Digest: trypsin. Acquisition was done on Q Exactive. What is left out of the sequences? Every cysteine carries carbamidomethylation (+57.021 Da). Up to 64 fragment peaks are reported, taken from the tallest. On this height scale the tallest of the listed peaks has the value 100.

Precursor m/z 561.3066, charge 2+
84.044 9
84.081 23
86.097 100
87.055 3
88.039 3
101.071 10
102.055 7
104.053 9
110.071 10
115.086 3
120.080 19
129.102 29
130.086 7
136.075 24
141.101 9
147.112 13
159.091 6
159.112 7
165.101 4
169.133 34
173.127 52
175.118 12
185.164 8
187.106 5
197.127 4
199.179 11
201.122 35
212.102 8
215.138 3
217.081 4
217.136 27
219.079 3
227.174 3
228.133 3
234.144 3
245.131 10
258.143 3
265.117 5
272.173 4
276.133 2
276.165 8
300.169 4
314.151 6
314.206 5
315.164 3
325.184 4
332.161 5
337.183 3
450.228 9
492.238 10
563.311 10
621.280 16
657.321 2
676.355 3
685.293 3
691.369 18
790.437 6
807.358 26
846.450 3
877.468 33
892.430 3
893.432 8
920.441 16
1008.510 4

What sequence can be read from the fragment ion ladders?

Precursor: m/z 561.3066; charge: 2+; neutral mass: 1120.599 Da.

The y ions, taken from the C-terminus, build up from water plus a proton (19.018):
y1 175.118: +156.100 = R
y? 450.228: +275.110 = a gap, perhaps F + Q, or M(+15.99) + Q
y? 563.311: +113.083 = L/I
y? 691.369: +128.058 = Q
y? 790.437: +99.068 = V
y? 877.468: +87.031 = S
y? 1008.510: +131.042 = M
Remaining mass between the last y ion and MH+: 113.10 = L/I

With a proton (1.007) as the starting point, the b ladder from the N-terminus reads:
b2 245.131: +244.124 = a gap, perhaps F + P, or L/I + M
b3 332.161: +87.030 = S

From these steps alone: LMSVQL{275.110}R. L = Leu or Ile.

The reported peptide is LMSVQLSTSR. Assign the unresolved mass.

275.110: STS, 275.112 by calculation
Total: 1120.591 Da calculated, 1120.599 Da from the precursor.

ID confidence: 90%
Fragment matches:
m/z 84.044: imm. Q-NH3
m/z 86.097: imm. L/I
m/z 101.071: imm. Q
m/z 104.053: imm. M
m/z 175.118: y1
m/z 217.136: a2
m/z 245.131: b2
m/z 314.151: b3-H2O
m/z 315.164: internal-SVQ
m/z 332.161: b3
m/z 337.183: y6-H2O++
m/z 450.228: y4
m/z 563.311: y5
m/z 691.369: y6
m/z 790.437: y7
m/z 877.468: y8
m/z 1008.510: y9
Probably mixed in: TVIWESETR (2+, m/z 560.79): b2 201.122, y2 276.165, b3 314.206, y4 492.238, y5 621.280, y6 807.358, y7 920.441